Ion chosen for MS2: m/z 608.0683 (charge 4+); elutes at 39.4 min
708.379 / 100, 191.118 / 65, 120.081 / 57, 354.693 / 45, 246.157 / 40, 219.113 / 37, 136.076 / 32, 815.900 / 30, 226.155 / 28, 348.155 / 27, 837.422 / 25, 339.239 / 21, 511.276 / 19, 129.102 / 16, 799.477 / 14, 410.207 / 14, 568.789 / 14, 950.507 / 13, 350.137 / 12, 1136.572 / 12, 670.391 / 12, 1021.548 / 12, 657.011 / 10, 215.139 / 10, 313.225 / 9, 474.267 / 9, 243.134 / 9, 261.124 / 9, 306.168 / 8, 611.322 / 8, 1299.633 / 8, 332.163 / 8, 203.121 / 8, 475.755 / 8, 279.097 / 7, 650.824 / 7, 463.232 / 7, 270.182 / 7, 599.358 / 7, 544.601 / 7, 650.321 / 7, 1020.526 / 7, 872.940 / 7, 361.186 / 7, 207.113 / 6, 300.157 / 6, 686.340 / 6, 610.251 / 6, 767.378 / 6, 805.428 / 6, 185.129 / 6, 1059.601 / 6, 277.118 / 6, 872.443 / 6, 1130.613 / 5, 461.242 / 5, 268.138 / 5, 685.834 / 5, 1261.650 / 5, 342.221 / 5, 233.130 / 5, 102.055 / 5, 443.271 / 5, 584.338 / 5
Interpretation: AFELPKLPYAYDALEPHIDAR
Confidence: firm, 99%
Elemental formula: C114H169N27O32 | Calculated mass: 2428.2427 Da | Cleavages seen: 17 of 20 | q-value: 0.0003 | Protein match: Superoxide dismutase (Celly_1246, F0RGP5) | Residues: 25-45 | Observed mass: 2428.244 Da | Specificity: one end was not made by the enzyme | Residues the ladder does not order: A1-F2, P5-K6, A20-R21
Assigned peaks:
246.16: y2 +AR
361.19: y3 +D
474.27: y4 +I
611.32: y5 +H
306.17: y5 2+
708.38: y6 +P
354.69: y6 2+
837.42: y7 +E
950.51: y8 +L
475.76: y8 2+
1021.55: y9 +A
511.28: y9 2+
1136.57: y10 +D
568.79: y10 2+
1299.63: y11 +Y
650.32: y11 2+
685.83: y12 2+ +A
767.38: y13 2+ +Y
815.90: y14 2+ +P
872.44: y15 2+ +L
657.01: y17 3+ +PK
219.11: b2 +AF
348.16: b3 +E
461.24: b4 +L
799.48: b7 +PKL
1059.60: b9 +PY
1130.61: b10 +A
410.21: y7-H2O 2+
191.12: a2
185.13: AL internal
215.14: EL-CO internal
226.16: PK internal
233.13: PY-CO internal
243.13: EL internal
261.12: PY internal
277.12: FE internal
279.10: YD internal
300.16: DAL internal
332.16: PYA internal
339.24: LPK internal
350.14: AYD internal
463.23: PHID internal
599.36: PKLPY internal
610.25: PYAYD internal
670.39: PKLPYA internal
102.06: imm. E
120.08: imm. F
136.08: imm. Y
650.82: y11 2+ isotope
686.34: y12 2+ isotope
872.94: y15 2+ isotope

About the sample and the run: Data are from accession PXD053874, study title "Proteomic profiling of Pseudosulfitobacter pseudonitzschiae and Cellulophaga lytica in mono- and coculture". Species in the dataset: Cellulophaga lytica and Pseudosulfitobacter pseudonitzschiae. The sample: material: cells from agar colonies; medium: RMAR agar (1.2% agar). Enzyme: trypsin. Peptides were fragmented with HCD and the spectra were recorded on Orbitrap Exploris 480.